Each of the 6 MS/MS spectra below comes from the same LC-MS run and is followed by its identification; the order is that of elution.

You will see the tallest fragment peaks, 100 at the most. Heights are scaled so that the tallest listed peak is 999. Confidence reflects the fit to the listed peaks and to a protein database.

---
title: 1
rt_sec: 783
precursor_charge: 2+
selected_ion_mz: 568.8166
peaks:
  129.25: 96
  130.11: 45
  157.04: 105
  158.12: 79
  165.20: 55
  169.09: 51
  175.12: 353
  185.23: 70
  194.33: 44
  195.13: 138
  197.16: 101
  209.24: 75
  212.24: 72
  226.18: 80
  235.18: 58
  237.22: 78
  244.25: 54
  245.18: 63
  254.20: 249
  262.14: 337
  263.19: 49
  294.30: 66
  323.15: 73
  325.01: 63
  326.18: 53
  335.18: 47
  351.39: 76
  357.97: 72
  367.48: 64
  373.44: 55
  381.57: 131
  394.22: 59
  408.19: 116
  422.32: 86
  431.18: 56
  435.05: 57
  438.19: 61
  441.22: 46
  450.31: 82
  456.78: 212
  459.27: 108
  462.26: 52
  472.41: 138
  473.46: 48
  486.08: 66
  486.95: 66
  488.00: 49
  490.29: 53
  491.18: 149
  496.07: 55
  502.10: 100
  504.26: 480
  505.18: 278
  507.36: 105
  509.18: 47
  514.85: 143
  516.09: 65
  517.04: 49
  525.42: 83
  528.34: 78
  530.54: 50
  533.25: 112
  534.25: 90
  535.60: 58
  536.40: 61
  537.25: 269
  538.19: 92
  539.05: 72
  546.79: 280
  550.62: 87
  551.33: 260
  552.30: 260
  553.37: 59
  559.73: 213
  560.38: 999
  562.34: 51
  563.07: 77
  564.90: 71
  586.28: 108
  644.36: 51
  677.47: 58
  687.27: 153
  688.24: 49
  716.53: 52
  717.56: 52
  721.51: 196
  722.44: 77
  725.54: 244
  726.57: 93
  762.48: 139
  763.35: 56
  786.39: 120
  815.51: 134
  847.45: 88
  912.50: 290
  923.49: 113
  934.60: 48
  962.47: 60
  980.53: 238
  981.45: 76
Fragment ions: {"175.12": "y(1)", "262.14": "y(2)", "586.28": "y(5)", "687.27": "y(6)", "786.39": "y(7)", "923.49": "y(8)", "980.53": "y(9)", "450.31": "b(4)", "551.33": "b(5)", "762.48": "b(7)", "157.04": "y(1)-H2O", "245.18": "y(2)-NH3", "197.16": "b(2)-NH3", "533.25": "b(5)-H2O", "129.25": "a(1)", "323.15": "a(3)", "422.32": "a(4)", "847.45": "a(8)", "559.73": "prec-H2O^2", "688.24": "y(6)+i", "763.35": "b(7)+i", "981.45": "y(9)+i"}
Plausible peptides:
1. RGHVTPNLSR: 99%
Error: -2.1 ppm | Protein match: Protein Aster-A (GRAMD1A, Q96CP6) | Position in protein: 273-282

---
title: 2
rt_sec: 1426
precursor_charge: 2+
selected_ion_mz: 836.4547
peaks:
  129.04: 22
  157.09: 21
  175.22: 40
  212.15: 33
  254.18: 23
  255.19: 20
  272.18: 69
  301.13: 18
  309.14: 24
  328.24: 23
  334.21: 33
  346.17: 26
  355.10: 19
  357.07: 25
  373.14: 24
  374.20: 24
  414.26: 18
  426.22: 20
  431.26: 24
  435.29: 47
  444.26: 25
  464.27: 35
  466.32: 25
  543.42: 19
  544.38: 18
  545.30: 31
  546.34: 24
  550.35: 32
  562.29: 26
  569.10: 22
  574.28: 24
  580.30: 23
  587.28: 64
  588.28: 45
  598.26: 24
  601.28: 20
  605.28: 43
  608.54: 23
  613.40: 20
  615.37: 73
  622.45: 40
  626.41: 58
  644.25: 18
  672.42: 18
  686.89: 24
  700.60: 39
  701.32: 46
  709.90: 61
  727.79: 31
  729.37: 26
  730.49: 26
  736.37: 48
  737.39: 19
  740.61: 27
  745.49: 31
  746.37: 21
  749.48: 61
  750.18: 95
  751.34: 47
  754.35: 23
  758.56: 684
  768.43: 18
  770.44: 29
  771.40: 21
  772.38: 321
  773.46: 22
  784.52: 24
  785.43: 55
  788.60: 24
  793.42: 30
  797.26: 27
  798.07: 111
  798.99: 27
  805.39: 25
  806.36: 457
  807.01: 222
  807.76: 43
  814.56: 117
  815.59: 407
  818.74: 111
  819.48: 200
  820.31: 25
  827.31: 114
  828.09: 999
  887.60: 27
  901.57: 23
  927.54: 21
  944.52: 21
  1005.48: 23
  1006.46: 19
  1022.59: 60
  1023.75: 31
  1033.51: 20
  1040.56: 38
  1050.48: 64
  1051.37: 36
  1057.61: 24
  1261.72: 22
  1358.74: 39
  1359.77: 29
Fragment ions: {"175.22": "y(1)", "272.18": "y(2)", "622.45": "y(5)", "887.60": "y(8)", "944.52": "y(9)", "1057.61": "y(10)", "758.56": "y(16)^2", "328.24": "b(4)", "615.37": "b(7)", "785.43": "b(9)", "1050.48": "b(12)", "157.09": "y(1)-H2O", "772.38": "y(7)-H2O", "927.54": "y(9)-NH3", "598.26": "b(7)-NH3", "1033.51": "b(12)-NH3", "129.04": "a(1)", "587.28": "a(7)", "827.31": "prec-H2O^2", "1051.37": "b(12)+i"}
Plausible peptides:
1. RGGGGTELGPPAPPRPR: 99%
Error: -1.0 ppm | Protein match: 7SK snRNA methylphosphate capping enzyme (MEPCE, Q7L2J0) | Position in protein: 117-133

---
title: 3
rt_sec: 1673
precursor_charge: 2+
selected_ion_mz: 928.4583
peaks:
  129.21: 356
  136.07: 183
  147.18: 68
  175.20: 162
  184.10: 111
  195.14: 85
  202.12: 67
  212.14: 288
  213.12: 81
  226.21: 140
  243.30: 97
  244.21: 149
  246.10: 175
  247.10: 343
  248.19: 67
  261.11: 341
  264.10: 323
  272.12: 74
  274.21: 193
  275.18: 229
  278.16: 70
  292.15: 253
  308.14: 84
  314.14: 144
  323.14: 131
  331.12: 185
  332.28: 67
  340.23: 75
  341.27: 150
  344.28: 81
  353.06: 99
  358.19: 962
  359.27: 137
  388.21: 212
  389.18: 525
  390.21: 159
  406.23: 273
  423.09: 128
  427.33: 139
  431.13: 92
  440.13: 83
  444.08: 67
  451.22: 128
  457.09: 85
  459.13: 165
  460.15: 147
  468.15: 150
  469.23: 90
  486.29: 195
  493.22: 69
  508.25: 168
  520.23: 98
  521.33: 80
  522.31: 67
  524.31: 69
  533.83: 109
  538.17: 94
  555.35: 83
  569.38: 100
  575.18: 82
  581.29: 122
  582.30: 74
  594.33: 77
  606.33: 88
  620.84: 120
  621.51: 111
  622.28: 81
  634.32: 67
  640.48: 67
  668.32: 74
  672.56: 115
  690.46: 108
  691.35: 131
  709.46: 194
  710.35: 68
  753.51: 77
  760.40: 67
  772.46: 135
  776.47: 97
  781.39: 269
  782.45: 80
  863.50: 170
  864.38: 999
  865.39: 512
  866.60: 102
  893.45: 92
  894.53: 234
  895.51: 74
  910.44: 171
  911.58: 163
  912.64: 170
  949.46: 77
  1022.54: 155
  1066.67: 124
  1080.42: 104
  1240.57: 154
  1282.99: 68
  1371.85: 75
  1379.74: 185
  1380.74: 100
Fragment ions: {"147.18": "y(1)", "261.11": "y(2)", "358.19": "y(3)", "486.29": "y(4)", "1066.67": "y(9)", "533.83": "y(9)^2", "1379.74": "y(12)", "690.46": "y(12)^2", "864.38": "y(15)^2", "292.15": "b(2)", "406.23": "b(3)", "129.21": "y(1)-H2O", "340.23": "y(3)-H2O", "581.29": "y(5)-H2O", "274.21": "b(2)-H2O", "275.18": "b(2)-NH3", "388.21": "b(3)-H2O", "389.18": "b(3)-NH3", "459.13": "b(4)-H2O", "910.44": "b(8)-NH3", "1080.42": "b(10)-NH3", "1240.57": "b(11)-NH3", "264.10": "a(2)", "136.07": "imm(Y)", "359.27": "y(3)+i", "390.21": "b(3)-NH3+i", "1380.74": "y(12)+i"}
Plausible peptides:
1. QYNAPTDHGLC[+57.0215]IKPNK: 99%
Error: -1.4 ppm | Protein match: Growth factor receptor-bound protein 10 (GRB10, Q13322) | Position in protein: 353-368

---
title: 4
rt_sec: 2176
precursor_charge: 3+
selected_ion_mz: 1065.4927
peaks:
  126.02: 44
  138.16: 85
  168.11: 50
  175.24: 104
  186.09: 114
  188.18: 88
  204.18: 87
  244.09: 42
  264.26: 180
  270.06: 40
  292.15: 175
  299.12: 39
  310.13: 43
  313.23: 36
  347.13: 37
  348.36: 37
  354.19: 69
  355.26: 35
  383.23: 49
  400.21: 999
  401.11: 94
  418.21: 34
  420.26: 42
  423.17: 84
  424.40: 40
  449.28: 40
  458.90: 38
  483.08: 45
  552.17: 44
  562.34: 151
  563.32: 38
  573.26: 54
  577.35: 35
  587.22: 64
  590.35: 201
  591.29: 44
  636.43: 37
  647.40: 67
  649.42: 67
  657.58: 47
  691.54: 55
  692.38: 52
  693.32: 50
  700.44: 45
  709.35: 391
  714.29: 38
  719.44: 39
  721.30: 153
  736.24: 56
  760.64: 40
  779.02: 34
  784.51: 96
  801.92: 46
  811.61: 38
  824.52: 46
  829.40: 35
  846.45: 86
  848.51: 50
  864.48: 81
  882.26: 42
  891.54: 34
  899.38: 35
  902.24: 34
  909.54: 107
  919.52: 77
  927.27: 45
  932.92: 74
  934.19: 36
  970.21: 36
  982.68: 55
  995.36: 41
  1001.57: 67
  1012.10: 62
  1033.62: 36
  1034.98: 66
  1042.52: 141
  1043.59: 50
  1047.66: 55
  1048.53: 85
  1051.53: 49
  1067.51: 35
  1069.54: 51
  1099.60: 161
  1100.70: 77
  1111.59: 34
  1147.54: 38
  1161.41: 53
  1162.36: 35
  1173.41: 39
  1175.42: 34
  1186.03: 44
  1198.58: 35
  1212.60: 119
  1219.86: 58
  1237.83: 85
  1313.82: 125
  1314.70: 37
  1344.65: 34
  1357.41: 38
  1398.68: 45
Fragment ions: {"175.24": "y(1)", "400.21": "y(3)", "709.35": "y(6)", "846.45": "y(7)", "1042.52": "y(9)", "1099.60": "y(10)", "1212.60": "y(11)", "1313.82": "y(12)", "919.52": "y(16)^2", "1237.83": "y(23)^2", "299.12": "b(3)", "590.35": "b(6)", "721.30": "b(7)", "1069.54": "b(11)", "1048.53": "b(20)^2", "383.23": "y(3)-NH3", "573.26": "b(6)-NH3", "562.34": "a(6)", "401.11": "y(3)+i", "591.29": "b(6)+i", "1043.59": "y(9)+i", "1100.70": "y(10)+i", "1314.70": "y(12)+i"}
Plausible peptides:
1. [+42.0106]-AGQPGHMPHGGSSNNLC[+57.0215]HTLGPVHPPDPQR: 99%
Error: -3.8 ppm | Protein match: Serine/threonine-protein kinase Nek6 (NEK6, Q9HC98) | Position in protein: 2-31

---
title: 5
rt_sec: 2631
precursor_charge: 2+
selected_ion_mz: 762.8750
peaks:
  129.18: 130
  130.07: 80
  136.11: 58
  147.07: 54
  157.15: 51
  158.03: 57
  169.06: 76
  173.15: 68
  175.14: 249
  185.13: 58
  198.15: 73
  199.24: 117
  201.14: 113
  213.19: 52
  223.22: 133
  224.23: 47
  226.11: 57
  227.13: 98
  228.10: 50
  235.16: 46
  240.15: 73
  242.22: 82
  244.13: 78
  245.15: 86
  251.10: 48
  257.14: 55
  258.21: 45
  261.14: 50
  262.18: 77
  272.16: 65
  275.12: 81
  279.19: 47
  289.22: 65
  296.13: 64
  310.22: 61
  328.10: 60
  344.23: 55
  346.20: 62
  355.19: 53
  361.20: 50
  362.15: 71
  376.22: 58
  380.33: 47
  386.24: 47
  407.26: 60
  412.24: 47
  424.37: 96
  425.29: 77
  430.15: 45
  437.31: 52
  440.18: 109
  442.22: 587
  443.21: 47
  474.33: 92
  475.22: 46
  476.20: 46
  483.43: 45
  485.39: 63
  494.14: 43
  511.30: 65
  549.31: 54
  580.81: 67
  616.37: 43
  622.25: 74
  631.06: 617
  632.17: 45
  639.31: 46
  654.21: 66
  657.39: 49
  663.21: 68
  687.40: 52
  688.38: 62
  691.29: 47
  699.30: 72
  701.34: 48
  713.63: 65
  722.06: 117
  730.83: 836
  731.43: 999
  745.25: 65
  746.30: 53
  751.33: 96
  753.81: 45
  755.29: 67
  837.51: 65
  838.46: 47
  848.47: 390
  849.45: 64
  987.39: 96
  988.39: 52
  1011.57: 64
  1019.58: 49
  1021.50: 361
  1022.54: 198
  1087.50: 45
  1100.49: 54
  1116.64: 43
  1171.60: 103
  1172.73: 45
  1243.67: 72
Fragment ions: {"175.14": "y(1)", "262.18": "y(2)", "361.20": "y(3)", "474.33": "y(4)", "837.51": "y(7)", "1021.50": "y(9)", "201.14": "b(2)", "688.38": "b(6)", "157.15": "y(1)-H2O", "244.13": "y(2)-H2O", "245.15": "y(2)-NH3", "344.23": "y(3)-NH3", "173.15": "a(2)", "476.20": "a(4)", "1022.54": "y(9)+i"}
Plausible peptides:
1. AEM[+15.9949]RPSFSELVSR: 90%
Error: -3.1 ppm | Protein match: Hepatocyte growth factor receptor (MET, P08581) | Position in protein: 1324-1336

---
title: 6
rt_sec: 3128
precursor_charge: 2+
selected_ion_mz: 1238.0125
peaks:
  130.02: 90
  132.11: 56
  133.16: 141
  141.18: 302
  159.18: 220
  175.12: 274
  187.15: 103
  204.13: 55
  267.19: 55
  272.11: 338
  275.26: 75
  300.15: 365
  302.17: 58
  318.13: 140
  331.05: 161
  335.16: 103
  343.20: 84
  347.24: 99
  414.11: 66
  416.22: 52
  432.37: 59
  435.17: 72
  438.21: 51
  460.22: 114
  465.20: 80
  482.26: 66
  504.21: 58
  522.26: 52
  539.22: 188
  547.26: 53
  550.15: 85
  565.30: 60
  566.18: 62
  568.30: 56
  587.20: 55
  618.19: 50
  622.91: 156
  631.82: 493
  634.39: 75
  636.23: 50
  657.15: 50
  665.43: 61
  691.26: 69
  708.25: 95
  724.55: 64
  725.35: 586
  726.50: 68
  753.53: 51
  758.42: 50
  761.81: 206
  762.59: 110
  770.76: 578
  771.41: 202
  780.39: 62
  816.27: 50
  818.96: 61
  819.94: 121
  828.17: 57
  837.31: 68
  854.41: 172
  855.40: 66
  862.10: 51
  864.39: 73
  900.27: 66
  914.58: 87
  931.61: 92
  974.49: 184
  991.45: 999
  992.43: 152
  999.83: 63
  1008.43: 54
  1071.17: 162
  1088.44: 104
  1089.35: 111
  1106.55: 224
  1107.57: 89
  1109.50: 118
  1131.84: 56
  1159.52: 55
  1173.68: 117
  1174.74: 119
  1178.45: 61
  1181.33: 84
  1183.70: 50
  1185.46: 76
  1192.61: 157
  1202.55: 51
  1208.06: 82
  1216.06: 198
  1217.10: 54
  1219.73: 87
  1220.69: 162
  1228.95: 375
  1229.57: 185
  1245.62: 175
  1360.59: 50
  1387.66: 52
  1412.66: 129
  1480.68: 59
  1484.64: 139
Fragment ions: {"175.12": "y(1)", "335.16": "y(2)", "482.26": "y(3)", "539.22": "y(4)", "725.35": "y(5)", "854.41": "y(6)", "991.45": "y(7)", "1106.55": "y(8)", "631.82": "y(9)^2", "770.76": "y(11)^2", "914.58": "y(14)^2", "1008.43": "y(16)^2", "300.15": "b(2)", "460.22": "b(3)", "547.26": "b(4)", "1484.64": "b(12)", "1071.17": "b(17)^2", "318.13": "y(2)-NH3", "465.20": "y(3)-NH3", "522.26": "y(4)-NH3", "708.25": "y(5)-NH3", "837.31": "y(6)-NH3", "974.49": "y(7)-NH3", "1089.35": "y(8)-NH3", "1245.62": "y(9)-NH3", "622.91": "y(9)-H2O^2", "1360.59": "y(10)-NH3", "761.81": "y(11)-H2O^2", "272.11": "a(2)", "432.37": "a(3)", "1088.44": "y(8)-H2O or y(17)^2", "1228.95": "prec-H2O^2", "159.18": "imm(W)", "726.50": "y(5)+i", "855.40": "y(6)+i", "992.43": "y(7)+i", "1107.57": "y(8)+i"}
Plausible peptides:
1. LWC[+57.0215]STTADYDRDHEWGFC[+57.0215]R: 99%
Error: -2.6 ppm | Protein match: Cation-independent mannose-6-phosphate receptor (IGF2R, P11717) | Position in protein: 1925-1943

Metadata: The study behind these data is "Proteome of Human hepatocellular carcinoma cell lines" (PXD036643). The analysed material came from Homo sapiens. Proteomic profiling of nine commonly used hepatocellular carcinoma cell lines, with each cell line's digest fractionated by high-pH reversed-phase chromatography into six fractions and analysed by data-dependent LC-MS/MS. The aim is a proteome overview of the cell lines and a spectral library for DIA quantification. The runs here are the six fractions of one replicate of the HCCLM3 cell line. Recorded for this sample: run type: fraction series; strain: HCCLM3; material: cultured cells; health: hepatocellular carcinoma; medium: DMEM with 10% fetal bovine serum; extract: whole-cell lysate tryptic peptides, high-pH reversed-phase fractionated; fraction: 4. For digestion, trypsin was used. The mass spectrometer used was Q Exactive HF, with HCD as the fragmentation method. MS2 resolution: low (0.5 m/z tolerance).